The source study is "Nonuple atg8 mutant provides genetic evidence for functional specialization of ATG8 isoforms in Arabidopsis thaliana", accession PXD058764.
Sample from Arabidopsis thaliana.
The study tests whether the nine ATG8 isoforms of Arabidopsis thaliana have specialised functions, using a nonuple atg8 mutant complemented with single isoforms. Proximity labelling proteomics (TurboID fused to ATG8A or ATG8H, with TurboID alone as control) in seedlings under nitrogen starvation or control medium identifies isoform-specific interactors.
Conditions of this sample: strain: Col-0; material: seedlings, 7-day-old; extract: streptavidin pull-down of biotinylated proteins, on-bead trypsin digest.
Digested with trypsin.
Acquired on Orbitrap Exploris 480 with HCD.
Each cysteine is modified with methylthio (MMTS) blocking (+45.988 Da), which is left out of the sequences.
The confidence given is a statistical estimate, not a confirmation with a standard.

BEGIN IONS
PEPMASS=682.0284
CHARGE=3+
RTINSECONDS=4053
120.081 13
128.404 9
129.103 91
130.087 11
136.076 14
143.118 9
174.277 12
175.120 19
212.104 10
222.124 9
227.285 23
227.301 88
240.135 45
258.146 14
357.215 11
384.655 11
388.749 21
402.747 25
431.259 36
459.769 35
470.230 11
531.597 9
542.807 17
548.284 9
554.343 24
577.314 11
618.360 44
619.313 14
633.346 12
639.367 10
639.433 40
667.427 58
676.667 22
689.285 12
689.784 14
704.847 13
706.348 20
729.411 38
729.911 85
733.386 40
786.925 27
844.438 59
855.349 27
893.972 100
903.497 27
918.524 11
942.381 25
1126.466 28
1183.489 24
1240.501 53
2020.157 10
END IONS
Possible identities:
  EKVDDVRDIAGLDSSVVAR (strong, 90%)
Modified residues: none
Mass error: +1.8 ppm
Cleavages seen: 8 of 18
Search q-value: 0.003
Order taken from the database: E1-K2, V6-A10, G11-L12, S14-A18
Peaks accounted for: {"175.12": "y1", "618.36": "y6", "733.39": "y7", "903.50": "y9", "729.41": "y14 2+", "786.93": "y15 2+", "844.44": "y16 2+", "893.97": "y17 2+", "258.15": "b2", "357.22": "b3", "240.14": "b2-H2O", "470.23": "b8-H2O 2+"}